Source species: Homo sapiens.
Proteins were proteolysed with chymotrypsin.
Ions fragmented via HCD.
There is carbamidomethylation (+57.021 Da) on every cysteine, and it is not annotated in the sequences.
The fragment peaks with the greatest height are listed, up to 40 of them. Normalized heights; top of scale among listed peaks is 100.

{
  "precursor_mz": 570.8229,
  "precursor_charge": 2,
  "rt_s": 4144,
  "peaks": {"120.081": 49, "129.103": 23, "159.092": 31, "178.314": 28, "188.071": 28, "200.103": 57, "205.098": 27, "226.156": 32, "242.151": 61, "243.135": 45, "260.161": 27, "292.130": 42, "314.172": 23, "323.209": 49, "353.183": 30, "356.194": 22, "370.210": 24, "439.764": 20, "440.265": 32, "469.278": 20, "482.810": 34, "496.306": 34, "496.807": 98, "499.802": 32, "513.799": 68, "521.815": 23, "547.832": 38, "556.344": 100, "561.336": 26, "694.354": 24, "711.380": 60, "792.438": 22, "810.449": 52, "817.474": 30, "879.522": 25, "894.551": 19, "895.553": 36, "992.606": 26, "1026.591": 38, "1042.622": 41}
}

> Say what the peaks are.
m/z 242.151: b2
m/z 243.135: y2-NH3
m/z 260.161: y2
m/z 314.172: y3-NH3
m/z 353.183: b3-NH3
m/z 356.194: int. QVQ
m/z 370.210: b3
m/z 469.278: b4
m/z 694.354: b7-NH3
m/z 711.380: b7
m/z 792.438: b8-H2O
m/z 810.449: b8

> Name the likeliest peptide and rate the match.
QLQVQGGVAQL
ID confidence: confident, 99%